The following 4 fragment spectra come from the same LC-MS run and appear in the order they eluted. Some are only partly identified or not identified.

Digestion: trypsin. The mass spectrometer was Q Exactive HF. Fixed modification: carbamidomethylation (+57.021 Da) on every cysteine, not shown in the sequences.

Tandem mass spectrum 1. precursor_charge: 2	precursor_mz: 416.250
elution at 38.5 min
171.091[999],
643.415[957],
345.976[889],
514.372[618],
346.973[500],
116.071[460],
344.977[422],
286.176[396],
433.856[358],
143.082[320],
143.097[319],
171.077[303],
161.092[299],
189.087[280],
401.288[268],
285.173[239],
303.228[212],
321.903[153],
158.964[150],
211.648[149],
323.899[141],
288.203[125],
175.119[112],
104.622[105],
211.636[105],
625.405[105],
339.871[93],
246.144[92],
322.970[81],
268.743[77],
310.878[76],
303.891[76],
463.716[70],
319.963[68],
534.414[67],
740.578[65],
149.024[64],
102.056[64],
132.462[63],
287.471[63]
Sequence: STLELLR [0.55]; alternatively none of these [0.45]
Observed mass: 830.485 Da
Ions assigned:
175.119 y1
288.203 y2
401.288 y3
643.415 y5
189.087 b2
625.405 y5-H2O
171.077 b2-H2O
161.092 a2
102.056 imm E

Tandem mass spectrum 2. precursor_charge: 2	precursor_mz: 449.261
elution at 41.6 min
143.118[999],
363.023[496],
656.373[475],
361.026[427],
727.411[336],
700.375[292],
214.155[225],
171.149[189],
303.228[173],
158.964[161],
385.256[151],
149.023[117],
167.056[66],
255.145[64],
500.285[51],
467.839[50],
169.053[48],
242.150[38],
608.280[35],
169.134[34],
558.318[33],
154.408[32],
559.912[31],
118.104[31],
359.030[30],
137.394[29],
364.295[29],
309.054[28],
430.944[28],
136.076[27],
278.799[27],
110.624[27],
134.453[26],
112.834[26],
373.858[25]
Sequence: GIAAAELPR [0.85]; alternatively none of these [0.15]
Share of listed intensity explained: 47%
Observed mass: 896.507 Da
Ions assigned:
385.256 y3
656.373 y6
727.411 y7
242.150 b3
255.145 y2-NH3
143.118 a2
214.155 a3

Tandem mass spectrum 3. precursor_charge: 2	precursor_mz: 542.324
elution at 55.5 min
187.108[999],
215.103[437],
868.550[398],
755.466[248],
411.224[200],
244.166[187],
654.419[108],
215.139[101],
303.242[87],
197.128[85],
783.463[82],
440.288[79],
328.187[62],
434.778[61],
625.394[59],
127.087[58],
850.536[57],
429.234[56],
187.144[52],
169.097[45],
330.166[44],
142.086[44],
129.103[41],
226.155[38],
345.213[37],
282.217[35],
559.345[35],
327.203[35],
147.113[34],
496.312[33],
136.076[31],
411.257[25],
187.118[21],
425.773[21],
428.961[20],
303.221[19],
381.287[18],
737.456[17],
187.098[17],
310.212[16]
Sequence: VTPLVANIEK [0.35]; alternatively none of these [0.65]
Observed mass: 1082.633 Da
Ions assigned:
147.113 y1
411.257 b4
129.103 y1-H2O
328.187 y6-H2O++

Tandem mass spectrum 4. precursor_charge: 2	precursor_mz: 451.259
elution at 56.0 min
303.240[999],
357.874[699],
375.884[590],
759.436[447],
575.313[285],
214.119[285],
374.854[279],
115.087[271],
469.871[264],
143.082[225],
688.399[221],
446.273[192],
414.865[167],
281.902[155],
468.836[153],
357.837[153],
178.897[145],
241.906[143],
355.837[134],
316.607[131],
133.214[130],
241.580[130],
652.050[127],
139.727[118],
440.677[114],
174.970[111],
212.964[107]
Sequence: GGVLEAISR [0.85]; alternatively none of these [0.15]
Share of listed intensity explained: 15%
Observed mass: 900.503 Da
Ions assigned:
446.273 y4
575.313 y5
688.399 y6
214.119 b3